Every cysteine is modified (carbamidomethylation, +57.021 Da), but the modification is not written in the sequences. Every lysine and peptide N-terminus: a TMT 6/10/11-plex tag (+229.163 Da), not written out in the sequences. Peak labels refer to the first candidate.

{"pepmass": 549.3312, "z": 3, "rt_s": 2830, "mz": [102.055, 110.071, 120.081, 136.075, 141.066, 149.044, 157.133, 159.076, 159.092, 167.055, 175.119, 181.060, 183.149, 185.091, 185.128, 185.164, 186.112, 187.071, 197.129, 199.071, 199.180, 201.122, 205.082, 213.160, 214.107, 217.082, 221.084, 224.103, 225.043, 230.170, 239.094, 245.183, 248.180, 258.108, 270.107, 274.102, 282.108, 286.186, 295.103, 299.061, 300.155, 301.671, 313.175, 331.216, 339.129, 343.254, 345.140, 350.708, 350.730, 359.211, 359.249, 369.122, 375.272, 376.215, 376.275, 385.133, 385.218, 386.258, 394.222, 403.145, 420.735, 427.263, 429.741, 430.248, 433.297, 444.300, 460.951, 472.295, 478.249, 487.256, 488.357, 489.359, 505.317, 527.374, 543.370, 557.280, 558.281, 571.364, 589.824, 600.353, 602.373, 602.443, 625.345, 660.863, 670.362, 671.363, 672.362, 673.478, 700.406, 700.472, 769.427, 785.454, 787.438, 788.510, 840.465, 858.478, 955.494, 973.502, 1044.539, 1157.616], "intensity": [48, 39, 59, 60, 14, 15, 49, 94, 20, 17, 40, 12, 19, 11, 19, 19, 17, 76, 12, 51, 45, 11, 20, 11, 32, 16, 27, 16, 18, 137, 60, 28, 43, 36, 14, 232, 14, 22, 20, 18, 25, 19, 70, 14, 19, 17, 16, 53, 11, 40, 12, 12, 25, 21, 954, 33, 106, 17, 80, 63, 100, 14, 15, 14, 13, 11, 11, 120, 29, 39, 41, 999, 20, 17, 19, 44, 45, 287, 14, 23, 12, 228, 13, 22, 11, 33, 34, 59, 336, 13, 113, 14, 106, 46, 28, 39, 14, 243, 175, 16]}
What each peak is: 376.275 y_1 +K, 489.359 y_2 +L, 245.183 y_2²⁺, 602.443 y_3 +L, 673.478 y_4 +A, 788.510 y_5 +D, 359.211 b_1 +E, 472.295 b_2 +L, 571.364 b_3 +V, 700.406 b_4 +E, 787.438 b_5 +S, 858.478 b_6 +A, 973.502 b_7 +D, 1044.539 b_8 +A, 1157.616 b_9 +L, 359.249 y_1-NH3, 769.427 b_5-H2O, 840.465 b_6-H2O, 955.494 b_7-H2O, 331.216 a_1, 444.300 a_2, 543.370 a_3, 141.066 internal SA-H2O, 157.133 internal AL-CO, 159.076 internal SA, 185.128 internal AL, 185.164 internal LV-CO, 187.071 internal AD, 199.071 internal ES-H2O, 213.160 internal LV, 217.082 internal ES, 258.108 internal ADA, 274.102 internal SAD, 300.155 internal DAL, 345.140 internal SADA, 403.145 internal ESAD, 102.055 immonium E, 230.170 tag ion
Rank 1: ELVESADALLK, probability 99%
Modified residues: only the fixed ones; Theoretical neutral mass: 1644.9704 Da; Precursor error: +0.8 ppm; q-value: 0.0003; Measured neutral mass: 1644.972 Da

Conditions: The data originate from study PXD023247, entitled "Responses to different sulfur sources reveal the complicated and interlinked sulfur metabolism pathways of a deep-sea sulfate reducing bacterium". organism=Oceanidesulfovibrio marinus. The sample: run type: fraction series; strain: CS1; material: cells. Digestion protease: trypsin. MS/MS on Q Exactive Plus, fragmentation by HCD.